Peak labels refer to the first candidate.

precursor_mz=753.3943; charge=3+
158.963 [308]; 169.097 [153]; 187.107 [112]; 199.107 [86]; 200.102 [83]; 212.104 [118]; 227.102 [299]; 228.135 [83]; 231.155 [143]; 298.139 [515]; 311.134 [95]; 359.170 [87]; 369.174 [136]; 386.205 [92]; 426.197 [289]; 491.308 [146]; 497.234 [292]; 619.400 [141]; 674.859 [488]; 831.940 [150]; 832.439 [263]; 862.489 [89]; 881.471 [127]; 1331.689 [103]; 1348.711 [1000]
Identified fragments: none
Top hit: unknown
Observed mass: 2257.161 Da

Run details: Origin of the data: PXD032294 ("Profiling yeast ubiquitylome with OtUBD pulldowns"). Sample source (organism): Saccharomyces cerevisiae. Recorded for this sample: material: whole cell lysate, affinity pulldown eluate; medium: YPD; time: mid-exponential phase. Proteins were digested with trypsin. Run on Q Exactive.